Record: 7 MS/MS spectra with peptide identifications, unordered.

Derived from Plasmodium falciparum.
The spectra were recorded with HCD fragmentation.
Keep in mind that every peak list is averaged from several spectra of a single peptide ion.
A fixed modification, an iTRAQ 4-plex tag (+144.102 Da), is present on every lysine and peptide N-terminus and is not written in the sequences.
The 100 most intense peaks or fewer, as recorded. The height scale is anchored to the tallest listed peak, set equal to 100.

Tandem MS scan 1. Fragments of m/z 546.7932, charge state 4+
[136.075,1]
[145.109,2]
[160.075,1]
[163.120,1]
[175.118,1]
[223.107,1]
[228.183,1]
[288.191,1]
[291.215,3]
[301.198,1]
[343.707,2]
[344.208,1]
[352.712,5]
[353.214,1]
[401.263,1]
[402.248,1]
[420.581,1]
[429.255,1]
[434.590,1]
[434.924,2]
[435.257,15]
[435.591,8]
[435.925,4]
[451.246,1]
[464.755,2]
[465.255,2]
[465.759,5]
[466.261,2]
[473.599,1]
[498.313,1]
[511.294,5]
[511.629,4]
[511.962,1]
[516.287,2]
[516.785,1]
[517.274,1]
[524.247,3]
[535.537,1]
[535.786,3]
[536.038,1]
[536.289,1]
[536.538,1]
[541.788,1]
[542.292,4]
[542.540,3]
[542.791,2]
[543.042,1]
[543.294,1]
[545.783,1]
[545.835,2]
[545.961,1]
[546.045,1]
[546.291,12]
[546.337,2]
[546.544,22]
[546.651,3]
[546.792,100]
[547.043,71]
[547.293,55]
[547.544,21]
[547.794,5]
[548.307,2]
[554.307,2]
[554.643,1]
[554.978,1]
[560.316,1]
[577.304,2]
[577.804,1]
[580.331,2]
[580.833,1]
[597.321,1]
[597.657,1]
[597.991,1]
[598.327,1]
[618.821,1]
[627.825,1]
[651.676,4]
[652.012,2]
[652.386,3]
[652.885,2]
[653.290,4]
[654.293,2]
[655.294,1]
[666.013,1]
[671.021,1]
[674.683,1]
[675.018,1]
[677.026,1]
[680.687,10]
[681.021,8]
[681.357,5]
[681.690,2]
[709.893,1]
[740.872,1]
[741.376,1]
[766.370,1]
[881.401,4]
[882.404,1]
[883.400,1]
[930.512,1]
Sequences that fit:
1. SYEEIDKTPEEQKR, probability 99%
Molecular formula: C86[13C]9H154N23[15N]3O32
Intensity explained: 76%
Residues whose order the peaks leave open: P9-E10, Q12-K13
Fragment assignments: 546.792 = parent(4+); 547.043 = parent(4+)+i; 547.293 = parent(4+)+2i; 547.544 = parent(4+)+3i; 435.257 = y8(3+); 435.591 = y8(3+)+i; 511.294 = y10(3+); 465.759 = y6(2+); 352.712 = y4(2+); 653.290 = b4; 651.676 = y13(3+); 511.629 = y10(3+)+i; 435.925 = y8(3+)+2i; 542.292 = parent-H2O(4+); 881.401 = b6; 524.247 = b3; 652.386 = y8(2+); 542.540 = parent-NH3(4+); 577.304 = b7(2+); 652.012 = y13(3+)+i; 466.261 = y6(2+)+i; 542.791 = parent-NH3(4+)+i; 343.707 = y4-H2O(2+); 654.293 = b4+i; 145.109 = cleaved tag; 554.307 = y11(3+); 516.287 = y7(2+); 652.885 = y8(2+)+i; 740.872 = b10(2+); 597.321 = y12(3+); 353.214 = y4(2+)+i; 554.643 = y11(3+)+i; 741.376 = b10(2+)+i; 175.118 = y1; 618.821 = b8-H2O(2+); 473.599 = y9(3+); 930.512 = y6; 543.042 = parent-NH3(4+)+2i; 882.404 = b6+i; 554.978 = y11(3+)+2i; 136.075 = imm(Y); 597.657 = y12(3+)+i; 511.962 = y10(3+)+2i; 709.893 = y9(2+); 288.191 = y3(2+); 627.825 = b8(2+); 577.804 = b7(2+)+i; 516.785 = y7(2+)+i; 401.263 = internal QK; 344.208 = y4-H2O(2+)+i; 883.400 = b6+2i; 597.991 = y12(3+)+2i; 543.294 = parent-NH3(4+)+3i; 655.294 = b4+2i; 766.370 = b5; 598.327 = y12(3+)+3i

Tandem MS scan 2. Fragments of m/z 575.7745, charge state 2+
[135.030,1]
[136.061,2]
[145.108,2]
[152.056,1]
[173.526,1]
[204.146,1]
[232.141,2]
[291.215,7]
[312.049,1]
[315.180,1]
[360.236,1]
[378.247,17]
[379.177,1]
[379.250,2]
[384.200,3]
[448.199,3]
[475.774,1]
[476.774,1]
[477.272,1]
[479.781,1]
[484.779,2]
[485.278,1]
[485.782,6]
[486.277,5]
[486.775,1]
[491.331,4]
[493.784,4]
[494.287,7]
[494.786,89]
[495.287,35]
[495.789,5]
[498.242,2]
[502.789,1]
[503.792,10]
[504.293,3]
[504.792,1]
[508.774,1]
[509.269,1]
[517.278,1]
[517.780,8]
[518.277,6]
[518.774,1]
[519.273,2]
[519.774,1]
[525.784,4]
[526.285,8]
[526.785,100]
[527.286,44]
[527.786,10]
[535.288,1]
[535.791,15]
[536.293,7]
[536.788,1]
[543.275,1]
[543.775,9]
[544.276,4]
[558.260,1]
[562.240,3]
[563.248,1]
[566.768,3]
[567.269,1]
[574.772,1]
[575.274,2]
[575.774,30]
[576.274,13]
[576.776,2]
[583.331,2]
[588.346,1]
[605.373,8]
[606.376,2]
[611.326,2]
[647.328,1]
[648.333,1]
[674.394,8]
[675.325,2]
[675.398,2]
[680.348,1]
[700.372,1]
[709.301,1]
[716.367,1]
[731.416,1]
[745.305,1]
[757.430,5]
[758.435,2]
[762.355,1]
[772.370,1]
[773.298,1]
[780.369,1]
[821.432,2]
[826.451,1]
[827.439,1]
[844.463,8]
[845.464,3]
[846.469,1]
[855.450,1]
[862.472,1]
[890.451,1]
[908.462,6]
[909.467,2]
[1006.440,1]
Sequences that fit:
1. SM[Oxidation]S[Phospho]NISK, probability 98%
Molecular formula: C38[13C]6H80N11[15N]2O18PS
Intensity explained: 50%
Residues whose order the peaks leave open: none
Fragment assignments: 526.785 = parent-H3PO4(2+); 527.286 = parent-H3PO4(2+)+i; 575.774 = parent(2+); 378.247 = y2; 576.274 = parent(2+)+i; 527.786 = parent-H3PO4(2+)+2i; 543.775 = parent-CH4SO(2+); 674.394 = y5-H3PO4; 605.373 = y4; 291.215 = y1; 491.331 = y3; 544.276 = parent-CH4SO(2+)+i; 566.768 = parent-H2O(2+); 448.199 = b3-H3PO4; 562.240 = b4-H3PO4; 675.398 = y5-H3PO4+i; 606.376 = y4+i; 379.250 = y2+i; 145.108 = cleaved tag; 821.432 = y6-H3PO4; 675.325 = b5-H3PO4; 576.776 = parent(2+)+2i; 232.141 = b1; 360.236 = y2-H2O; 567.269 = parent-H2O(2+)+i; 588.346 = y4-NH3; 204.146 = a1; 762.355 = b6-H3PO4; 379.177 = b2; 773.298 = b5; 772.370 = y5; 709.301 = b5-CH4SO; 745.305 = a5; 315.180 = b2-CH4SO; 563.248 = b4-H3PO4+i

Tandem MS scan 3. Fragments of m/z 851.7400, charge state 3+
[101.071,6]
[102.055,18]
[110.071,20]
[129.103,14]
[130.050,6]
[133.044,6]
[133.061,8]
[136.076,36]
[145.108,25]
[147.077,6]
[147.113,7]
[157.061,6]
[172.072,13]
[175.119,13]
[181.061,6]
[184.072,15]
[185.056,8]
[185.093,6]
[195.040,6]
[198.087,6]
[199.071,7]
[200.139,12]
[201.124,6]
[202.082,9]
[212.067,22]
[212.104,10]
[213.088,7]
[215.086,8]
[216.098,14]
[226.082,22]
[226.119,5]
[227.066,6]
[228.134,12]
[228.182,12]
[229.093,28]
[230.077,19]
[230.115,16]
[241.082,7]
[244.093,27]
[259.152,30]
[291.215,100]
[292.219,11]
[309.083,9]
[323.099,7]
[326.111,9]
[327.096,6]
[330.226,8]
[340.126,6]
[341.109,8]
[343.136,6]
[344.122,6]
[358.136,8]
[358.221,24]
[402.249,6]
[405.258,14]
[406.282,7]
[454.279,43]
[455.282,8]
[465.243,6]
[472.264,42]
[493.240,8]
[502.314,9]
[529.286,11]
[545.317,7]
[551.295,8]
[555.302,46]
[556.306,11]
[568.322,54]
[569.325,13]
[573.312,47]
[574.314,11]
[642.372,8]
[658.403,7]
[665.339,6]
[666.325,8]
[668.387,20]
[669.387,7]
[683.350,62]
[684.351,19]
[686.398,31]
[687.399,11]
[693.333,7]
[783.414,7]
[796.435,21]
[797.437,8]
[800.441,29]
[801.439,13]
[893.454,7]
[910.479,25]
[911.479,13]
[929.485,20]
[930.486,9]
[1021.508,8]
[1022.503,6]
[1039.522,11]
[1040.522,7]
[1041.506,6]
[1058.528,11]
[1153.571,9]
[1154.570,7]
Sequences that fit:
1. NVNTLNEENNNNENIDNYK, probability 99%
Molecular formula: C99[13C]6H165N31[15N]2O41
Intensity explained: 74%
Residues whose order the peaks leave open: none
Fragment assignments: 291.215 = y1; 683.350 = y4; 568.322 = y3; 573.312 = b4; 555.302 = b4-H2O; 454.279 = y2; 472.264 = b3; 136.076 = imm(Y); 686.398 = b5; 259.152 = b1; 800.441 = b6; 229.093 = internal NN; 244.093 = internal NE; 145.108 = cleaved tag; 910.479 = y6; 358.221 = b2; 226.082 = internal NE-H2O; 796.435 = y5; 668.387 = b5-H2O; 929.485 = b7; 684.351 = y4+i; 230.077 = internal DN; 102.055 = imm(E); 216.098 = internal NT; 801.439 = b6+i; 911.479 = y6+i; 569.325 = y3+i; 228.134 = internal LN; 200.139 = internal LN-CO; 556.306 = b4-H2O+i; 1039.522 = y7; 292.219 = y1+i; 1058.528 = b8; 574.314 = b4+i; 687.399 = b5+i; 202.082 = internal DN-CO; 1153.571 = y8; 930.486 = b7+i; 455.282 = y2+i; 797.437 = y5+i; 358.136 = internal ENN; 551.295 = y3-NH3; 1021.508 = y7-H2O; 666.325 = y4-NH3; 330.226 = a2; 658.403 = a5; 669.387 = b5-H2O+i; 893.454 = y6-NH3; 1154.570 = y8+i; 783.414 = b6-NH3; 1040.522 = y7+i; 545.317 = a4; 1022.503 = y7-H2O+i; 198.087 = internal NT-H2O; 343.136 = internal NNN; 340.126 = internal ENN-H2O; 665.339 = y4-H2O

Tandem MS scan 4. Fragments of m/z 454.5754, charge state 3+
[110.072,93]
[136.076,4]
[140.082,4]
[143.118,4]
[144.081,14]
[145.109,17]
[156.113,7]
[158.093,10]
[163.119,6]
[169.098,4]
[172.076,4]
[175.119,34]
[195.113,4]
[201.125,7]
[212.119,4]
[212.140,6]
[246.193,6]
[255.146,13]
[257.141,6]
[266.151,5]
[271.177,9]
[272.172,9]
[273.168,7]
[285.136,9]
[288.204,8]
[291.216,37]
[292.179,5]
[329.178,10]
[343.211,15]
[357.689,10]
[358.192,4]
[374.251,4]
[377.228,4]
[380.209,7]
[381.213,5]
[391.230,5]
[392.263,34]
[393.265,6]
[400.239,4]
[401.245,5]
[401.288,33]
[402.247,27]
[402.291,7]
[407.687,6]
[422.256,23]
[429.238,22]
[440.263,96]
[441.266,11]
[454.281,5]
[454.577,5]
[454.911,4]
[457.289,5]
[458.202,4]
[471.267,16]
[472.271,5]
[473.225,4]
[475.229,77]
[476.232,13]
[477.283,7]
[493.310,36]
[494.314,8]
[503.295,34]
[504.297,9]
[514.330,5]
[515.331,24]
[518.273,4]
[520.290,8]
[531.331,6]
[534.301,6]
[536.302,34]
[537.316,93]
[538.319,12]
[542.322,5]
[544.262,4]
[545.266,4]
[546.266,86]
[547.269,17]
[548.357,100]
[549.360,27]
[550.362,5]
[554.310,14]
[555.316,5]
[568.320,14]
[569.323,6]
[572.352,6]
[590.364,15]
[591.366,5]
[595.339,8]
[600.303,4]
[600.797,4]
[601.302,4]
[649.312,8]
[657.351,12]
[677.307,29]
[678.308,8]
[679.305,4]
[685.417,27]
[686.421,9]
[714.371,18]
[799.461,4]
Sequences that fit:
1. QSDAMHFLLR, probability 99%
Molecular formula: C57[13C]3H96N17[15N]O16S
Intensity explained: 44%
Residues whose order the peaks leave open: S2-D3
Fragment assignments: 548.357 = y4; 110.072 = imm(H); 546.266 = b4; 475.229 = b3; 175.119 = y1; 401.288 = y3; 677.307 = b5; 549.360 = y4+i; 685.417 = y5; 547.269 = b4+i; 145.109 = cleaved tag; 343.211 = y5(2+); 476.232 = b3+i; 158.093 = y1-NH3; 271.177 = y2-NH3; 686.421 = y5+i; 288.204 = y2; 649.312 = a5; 678.308 = b5+i; 273.168 = b1; 402.291 = y3+i; 407.687 = b6(2+); 531.331 = y4-NH3; 550.362 = y4+2i; 454.577 = parent(3+); 458.202 = b3-NH3; 374.251 = internal FLL; 518.273 = a4; 454.911 = parent(3+)+i; 679.305 = b5+2i

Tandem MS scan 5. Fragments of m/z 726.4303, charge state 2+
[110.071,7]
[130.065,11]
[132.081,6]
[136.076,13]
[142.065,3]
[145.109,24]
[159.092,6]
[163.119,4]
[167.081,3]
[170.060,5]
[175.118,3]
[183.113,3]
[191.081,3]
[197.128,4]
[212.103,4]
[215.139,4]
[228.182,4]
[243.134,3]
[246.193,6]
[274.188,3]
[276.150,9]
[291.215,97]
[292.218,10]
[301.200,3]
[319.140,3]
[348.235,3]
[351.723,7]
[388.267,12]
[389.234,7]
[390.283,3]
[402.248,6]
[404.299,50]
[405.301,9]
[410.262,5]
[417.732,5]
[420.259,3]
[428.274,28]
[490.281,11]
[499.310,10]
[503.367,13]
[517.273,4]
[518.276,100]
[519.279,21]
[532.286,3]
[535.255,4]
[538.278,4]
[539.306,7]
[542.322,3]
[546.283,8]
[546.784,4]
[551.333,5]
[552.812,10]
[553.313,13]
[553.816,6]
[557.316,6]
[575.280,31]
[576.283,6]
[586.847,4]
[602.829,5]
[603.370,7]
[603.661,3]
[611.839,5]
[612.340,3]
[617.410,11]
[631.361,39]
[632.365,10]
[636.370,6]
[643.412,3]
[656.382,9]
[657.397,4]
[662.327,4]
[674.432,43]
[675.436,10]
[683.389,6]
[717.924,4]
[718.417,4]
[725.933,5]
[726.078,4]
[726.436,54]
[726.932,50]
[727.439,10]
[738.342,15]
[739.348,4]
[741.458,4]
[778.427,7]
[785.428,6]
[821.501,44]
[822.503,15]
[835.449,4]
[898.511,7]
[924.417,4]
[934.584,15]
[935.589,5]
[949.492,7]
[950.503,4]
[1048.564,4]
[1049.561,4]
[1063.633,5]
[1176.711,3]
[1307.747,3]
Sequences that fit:
1. MLEIFGNVIK, probability 99%
Molecular formula: C62[13C]6H114N14[15N]2O16S
Intensity explained: 65%
Residues whose order the peaks leave open: none
Fragment assignments: 518.276 = b3; 291.215 = y1; 726.436 = parent(2+); 404.299 = y2; 726.932 = parent(2+)+i; 821.501 = y6; 674.432 = y5; 631.361 = b4; 145.109 = cleaved tag; 519.279 = b3+i; 822.503 = y6+i; 934.584 = y7; 503.367 = y3; 490.281 = a3; 617.410 = y4; 727.439 = parent(2+)+2i; 675.436 = y5+i; 632.365 = b4+i; 292.218 = y1+i; 276.150 = b1; 405.301 = y2+i; 949.492 = b7; 603.370 = a4; 778.427 = b5; 389.234 = b2; 935.589 = y7+i; 1063.633 = y8; 717.924 = parent-NH3(2+); 950.503 = b7+i; 215.139 = internal LE-CO; 1048.564 = b8; 835.449 = b6; 1049.561 = b8+i; 718.417 = parent-NH3(2+)+i; 319.140 = internal FGN; 243.134 = internal LE; 274.188 = y1-NH3; 1176.711 = y9

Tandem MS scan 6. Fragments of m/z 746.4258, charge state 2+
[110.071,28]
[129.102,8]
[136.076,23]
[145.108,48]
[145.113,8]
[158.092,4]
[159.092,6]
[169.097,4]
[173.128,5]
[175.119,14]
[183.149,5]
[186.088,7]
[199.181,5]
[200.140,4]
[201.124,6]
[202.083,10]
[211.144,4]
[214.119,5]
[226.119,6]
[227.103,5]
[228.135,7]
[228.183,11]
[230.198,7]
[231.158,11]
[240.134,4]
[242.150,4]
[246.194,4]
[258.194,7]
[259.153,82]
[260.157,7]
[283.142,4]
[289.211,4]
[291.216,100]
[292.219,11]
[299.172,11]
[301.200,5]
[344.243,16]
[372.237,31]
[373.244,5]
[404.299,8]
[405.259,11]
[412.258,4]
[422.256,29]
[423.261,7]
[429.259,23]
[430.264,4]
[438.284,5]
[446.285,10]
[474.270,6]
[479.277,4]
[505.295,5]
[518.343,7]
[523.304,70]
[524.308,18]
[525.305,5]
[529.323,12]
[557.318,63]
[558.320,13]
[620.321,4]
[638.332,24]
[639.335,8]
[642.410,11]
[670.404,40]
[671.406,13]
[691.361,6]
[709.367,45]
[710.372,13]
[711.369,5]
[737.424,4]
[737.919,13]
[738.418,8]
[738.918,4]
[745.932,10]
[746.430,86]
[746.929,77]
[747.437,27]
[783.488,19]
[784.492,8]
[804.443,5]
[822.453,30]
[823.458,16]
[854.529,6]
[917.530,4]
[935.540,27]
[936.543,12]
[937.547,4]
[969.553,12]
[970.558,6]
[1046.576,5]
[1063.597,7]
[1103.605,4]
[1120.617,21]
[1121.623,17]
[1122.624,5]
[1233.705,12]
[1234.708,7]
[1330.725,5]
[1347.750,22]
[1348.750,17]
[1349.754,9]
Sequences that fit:
1. NIGQLIADTMK, probability 99%
Molecular formula: C59[13C]6H114N16[15N]2O19S
Intensity explained: 79%
Residues whose order the peaks leave open: none
Fragment assignments: 291.216 = y1; 746.430 = parent(2+); 259.153 = b1; 746.929 = parent(2+)+i; 523.304 = y3; 557.318 = b4; 145.108 = cleaved tag; 709.367 = y5; 670.404 = b5; 372.237 = b2; 822.453 = y6; 422.256 = y2; 935.540 = y7; 747.437 = parent(2+)+2i; 638.332 = y4; 429.259 = b3; 1120.617 = y9; 783.488 = b6; 524.308 = y3+i; 1121.623 = y9+i; 823.458 = y6+i; 344.243 = a2; 558.320 = b4+i; 710.372 = y5+i; 737.919 = parent-NH3(2+); 671.406 = b5+i; 529.323 = a4; 936.543 = y7+i; 969.553 = b8; 1233.705 = y10; 292.219 = y1+i; 299.172 = internal IGQ; 642.410 = a5; 231.158 = a1; 639.335 = y4+i; 738.418 = parent-NH3(2+)+i; 784.492 = b6+i; 1234.708 = y10+i; 260.157 = b1+i; 186.088 = internal GQ; 1063.597 = y8; 423.261 = y2+i; 970.558 = b8+i; 854.529 = b7; 691.361 = y5-H2O; 711.369 = y5+2i; 525.305 = y3+2i; 804.443 = y6-H2O; 373.244 = b2+i; 1122.624 = y9+2i; 1046.576 = y8-NH3; 505.295 = y3-H2O; 737.424 = parent-H2O(2+); 620.321 = y4-H2O; 412.258 = internal IGQL; 158.092 = internal GQ-CO; 917.530 = y7-H2O; 430.264 = b3+i; 937.547 = y7+2i; 242.150 = internal QL; 738.918 = parent-NH3(2+)+2i

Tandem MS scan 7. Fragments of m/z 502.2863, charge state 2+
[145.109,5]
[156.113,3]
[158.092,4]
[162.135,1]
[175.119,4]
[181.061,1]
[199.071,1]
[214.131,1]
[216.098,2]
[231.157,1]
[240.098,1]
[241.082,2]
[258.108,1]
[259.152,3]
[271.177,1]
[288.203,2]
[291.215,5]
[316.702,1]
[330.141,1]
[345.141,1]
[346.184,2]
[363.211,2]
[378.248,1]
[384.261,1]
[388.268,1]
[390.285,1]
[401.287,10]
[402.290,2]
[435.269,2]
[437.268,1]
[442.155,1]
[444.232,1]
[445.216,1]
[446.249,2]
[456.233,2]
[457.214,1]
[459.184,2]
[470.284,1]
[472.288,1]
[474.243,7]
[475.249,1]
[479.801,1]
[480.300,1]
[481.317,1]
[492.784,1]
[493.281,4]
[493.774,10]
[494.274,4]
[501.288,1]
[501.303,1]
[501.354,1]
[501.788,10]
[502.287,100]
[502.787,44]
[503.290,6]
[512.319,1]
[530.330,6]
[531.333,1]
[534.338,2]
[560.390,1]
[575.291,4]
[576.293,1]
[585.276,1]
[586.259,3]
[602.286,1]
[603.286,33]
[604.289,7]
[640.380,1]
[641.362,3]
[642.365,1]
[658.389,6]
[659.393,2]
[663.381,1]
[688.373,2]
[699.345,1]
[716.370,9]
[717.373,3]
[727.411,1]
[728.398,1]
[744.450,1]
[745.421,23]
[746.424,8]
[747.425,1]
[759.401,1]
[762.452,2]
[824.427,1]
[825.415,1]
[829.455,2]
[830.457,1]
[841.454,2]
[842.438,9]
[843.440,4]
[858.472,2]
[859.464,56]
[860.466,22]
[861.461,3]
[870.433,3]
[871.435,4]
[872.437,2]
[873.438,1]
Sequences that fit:
1. NSQEILR, probability 99%
Molecular formula: C39[13C]3H74N13[15N]O14
Intensity explained: 67%
Residues whose order the peaks leave open: none
Fragment assignments: 502.287 = parent(2+); 502.787 = parent(2+)+i; 603.286 = b4; 745.421 = y6; 493.774 = parent-NH3(2+); 401.287 = y3; 716.370 = b5; 746.424 = y6+i; 474.243 = b3; 604.289 = b4+i; 530.330 = y4; 503.290 = parent(2+)+2i; 658.389 = y5; 145.109 = cleaved tag; 494.274 = parent-NH3(2+)+i; 175.119 = y1; 493.281 = parent-H2O(2+); 575.291 = a4; 158.092 = y1-NH3; 586.259 = b4-NH3; 259.152 = b1; 717.373 = b5+i; 641.362 = y5-NH3; 829.455 = b6; 288.203 = y2; 456.233 = b3-H2O; 216.098 = internal SQ; 346.184 = b2; 402.290 = y3+i; 688.373 = a5; 659.393 = y5+i; 446.249 = a3; 585.276 = b4-H2O; 531.333 = y4+i; 727.411 = y6-H2O; 258.108 = internal QE; 271.177 = y2-NH3; 699.345 = b5-NH3; 345.141 = internal SQE; 512.319 = y4-H2O; 457.214 = b3-NH3; 830.457 = b6+i; 384.261 = y3-NH3; 640.380 = y5-H2O; 728.398 = y6-NH3; 475.249 = b3+i; 642.365 = y5-NH3+i; 747.425 = y6+2i; 240.098 = internal QE-H2O; 576.293 = a4+i; 231.157 = a1